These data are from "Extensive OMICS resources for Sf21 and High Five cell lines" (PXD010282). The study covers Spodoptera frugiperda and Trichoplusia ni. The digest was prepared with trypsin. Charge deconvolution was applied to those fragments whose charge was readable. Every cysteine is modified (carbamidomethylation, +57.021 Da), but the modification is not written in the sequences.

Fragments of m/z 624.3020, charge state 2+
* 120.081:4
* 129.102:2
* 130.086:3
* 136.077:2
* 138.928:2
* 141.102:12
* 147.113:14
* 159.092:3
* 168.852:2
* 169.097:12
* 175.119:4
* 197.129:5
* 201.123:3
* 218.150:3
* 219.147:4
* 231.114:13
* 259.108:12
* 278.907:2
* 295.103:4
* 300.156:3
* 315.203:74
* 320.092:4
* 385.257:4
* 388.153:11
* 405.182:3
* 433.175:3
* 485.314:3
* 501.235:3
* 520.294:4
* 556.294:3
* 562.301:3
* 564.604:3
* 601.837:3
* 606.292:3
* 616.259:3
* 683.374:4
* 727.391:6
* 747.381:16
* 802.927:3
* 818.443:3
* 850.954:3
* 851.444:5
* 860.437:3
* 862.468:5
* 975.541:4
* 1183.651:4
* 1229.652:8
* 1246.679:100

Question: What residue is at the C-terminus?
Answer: Lysine, K.

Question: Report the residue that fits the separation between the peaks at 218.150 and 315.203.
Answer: For a gap of 97.053, the match is proline (P), with residue mass 97.053.

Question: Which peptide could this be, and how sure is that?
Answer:
* (-17.03)-QFEIDM(+15.99)GIPAK (99%)

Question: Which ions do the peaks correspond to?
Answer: 120.08 -> immonium F | 129.10 -> y1-H2O | 130.09 -> y1-NH3 | 141.10 -> PA-CO internal | 147.11 -> y1 | 169.10 -> PA internal | 201.12 -> y2-NH3 | 218.15 -> y2 | 231.11 -> a2 | 259.11 -> b2 | 315.20 -> y3 | 320.09 -> DM(+15.99)G internal | 388.15 -> b3 | 433.18 -> IDM(+15.99)G internal | 485.31 -> y5 | 501.24 -> b4 | 616.26 -> b5 | 683.37 -> y7-CH4SO | 747.38 -> y7

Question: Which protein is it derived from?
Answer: RWD domain-containing protein 1 (LOC118268407, A0A2H1WP44, Spodoptera frugiperda), residues 158 to 168; the same sequence is also encoded elsewhere (other genes: 1).

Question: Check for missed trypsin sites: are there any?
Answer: None were missed.

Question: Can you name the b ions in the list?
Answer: b2, b3, b4 and b5.